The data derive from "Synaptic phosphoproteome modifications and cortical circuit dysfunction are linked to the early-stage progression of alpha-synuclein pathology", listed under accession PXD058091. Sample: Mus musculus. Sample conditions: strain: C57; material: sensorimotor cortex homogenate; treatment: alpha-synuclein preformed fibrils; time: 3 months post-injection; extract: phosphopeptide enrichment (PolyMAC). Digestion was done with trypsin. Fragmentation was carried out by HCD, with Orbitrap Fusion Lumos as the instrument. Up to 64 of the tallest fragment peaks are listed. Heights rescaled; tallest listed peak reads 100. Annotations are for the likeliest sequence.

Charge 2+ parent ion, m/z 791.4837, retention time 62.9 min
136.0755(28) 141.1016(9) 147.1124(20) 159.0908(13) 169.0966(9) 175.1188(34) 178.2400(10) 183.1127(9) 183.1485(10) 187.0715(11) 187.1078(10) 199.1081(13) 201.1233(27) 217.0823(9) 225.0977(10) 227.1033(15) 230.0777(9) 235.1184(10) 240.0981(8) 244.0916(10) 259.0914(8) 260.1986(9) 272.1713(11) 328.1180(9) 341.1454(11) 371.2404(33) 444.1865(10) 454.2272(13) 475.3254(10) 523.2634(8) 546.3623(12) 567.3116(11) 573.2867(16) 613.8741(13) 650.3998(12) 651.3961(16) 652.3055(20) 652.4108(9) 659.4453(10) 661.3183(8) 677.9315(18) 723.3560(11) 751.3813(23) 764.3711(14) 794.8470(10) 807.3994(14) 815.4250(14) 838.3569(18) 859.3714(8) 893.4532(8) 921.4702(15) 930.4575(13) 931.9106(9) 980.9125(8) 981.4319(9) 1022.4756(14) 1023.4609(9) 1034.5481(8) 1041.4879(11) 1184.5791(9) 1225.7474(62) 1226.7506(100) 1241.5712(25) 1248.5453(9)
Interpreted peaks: y1 +K = 147.1124; y2 +L = 260.1986; y4 +SK = 475.3254; y5 +A = 546.3623; y6 +L = 659.4453; y11 = 1225.7474; a2 = 201.1233
Best match: DLKPENLLLASKLK - probable, 90%
PTMs: none; Elemental formula: C72H128N18O21; Explained intensity: 16%; Cleavages seen: 6 of 13; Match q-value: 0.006; From protein: Calcium/calmodulin-dependent protein kinase type II subunit alpha (Camk2a, P11798); Taxon: Mus musculus; Order taken from the database: D1-K3, P4-L8, S11-K12